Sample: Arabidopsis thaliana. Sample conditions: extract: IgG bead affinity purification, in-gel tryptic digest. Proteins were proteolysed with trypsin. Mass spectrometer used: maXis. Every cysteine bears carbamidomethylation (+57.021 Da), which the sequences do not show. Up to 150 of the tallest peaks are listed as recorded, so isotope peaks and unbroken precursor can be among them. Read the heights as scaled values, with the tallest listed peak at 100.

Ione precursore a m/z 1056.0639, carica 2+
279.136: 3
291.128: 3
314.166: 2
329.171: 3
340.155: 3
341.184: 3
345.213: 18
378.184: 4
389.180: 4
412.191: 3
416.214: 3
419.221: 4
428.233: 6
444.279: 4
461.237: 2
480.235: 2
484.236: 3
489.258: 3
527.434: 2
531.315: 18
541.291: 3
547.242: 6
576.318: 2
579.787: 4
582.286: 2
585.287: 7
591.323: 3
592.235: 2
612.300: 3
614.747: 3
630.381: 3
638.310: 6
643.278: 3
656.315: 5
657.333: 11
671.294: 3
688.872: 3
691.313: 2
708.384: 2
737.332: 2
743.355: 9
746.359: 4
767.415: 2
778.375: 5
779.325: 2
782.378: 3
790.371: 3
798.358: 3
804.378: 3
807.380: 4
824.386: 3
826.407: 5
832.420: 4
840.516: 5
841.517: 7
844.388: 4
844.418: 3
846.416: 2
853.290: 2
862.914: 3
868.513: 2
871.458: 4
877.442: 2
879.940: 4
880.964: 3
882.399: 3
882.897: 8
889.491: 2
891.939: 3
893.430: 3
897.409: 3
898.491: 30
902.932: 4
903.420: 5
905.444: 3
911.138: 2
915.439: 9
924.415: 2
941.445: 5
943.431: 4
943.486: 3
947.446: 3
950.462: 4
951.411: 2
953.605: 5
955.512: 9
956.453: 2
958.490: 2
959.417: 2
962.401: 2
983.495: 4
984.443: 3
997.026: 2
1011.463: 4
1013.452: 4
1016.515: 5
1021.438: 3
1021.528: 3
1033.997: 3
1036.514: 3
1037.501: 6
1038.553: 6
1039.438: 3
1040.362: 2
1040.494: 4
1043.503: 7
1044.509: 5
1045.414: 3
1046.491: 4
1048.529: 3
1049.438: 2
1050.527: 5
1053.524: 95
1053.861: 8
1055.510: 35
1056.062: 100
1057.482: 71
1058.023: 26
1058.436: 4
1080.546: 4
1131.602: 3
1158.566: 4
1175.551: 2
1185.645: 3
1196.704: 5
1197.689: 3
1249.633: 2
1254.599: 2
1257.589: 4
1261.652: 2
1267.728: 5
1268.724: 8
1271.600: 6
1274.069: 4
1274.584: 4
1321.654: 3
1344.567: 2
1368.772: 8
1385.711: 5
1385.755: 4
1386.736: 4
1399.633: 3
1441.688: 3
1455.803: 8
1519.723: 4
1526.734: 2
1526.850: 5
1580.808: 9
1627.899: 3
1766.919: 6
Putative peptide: SLDPATASTAQDLPLVSVPTK (99%)
Explained intensity: 33%
Backbone bonds with an ion: 14 of 20
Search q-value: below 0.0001
Precursor neutral mass: 2110.113 Da
Labelled peaks: 345.213 [y3]; 444.279 [y4]; 531.315 [y5]; 630.381 [y6]; 840.516 [y8]; 953.605 [y9]; 1196.704 [y11]; 1267.728 [y12]; 1368.772 [y13]; 1455.803 [y14]; 1526.850 [y15]; 1627.899 [y16]; 898.491 [y18²⁺]; 484.236 [b5]; 585.287 [b6]; 656.315 [b7]; 743.355 [b8]; 844.388 [b9]; 915.439 [b10]; 1043.503 [b11]; 1271.600 [b13]; 1580.808 [b16]; 1766.919 [b18]; 889.491 [y18-H2O²⁺]; 638.310 [b7-H2O]; 826.407 [b9-H2O]; 1254.599 [b13-NH3]; 1056.062 [precursor²⁺]; 341.184 [int(PATA)]; 1044.509 [b11 M+1]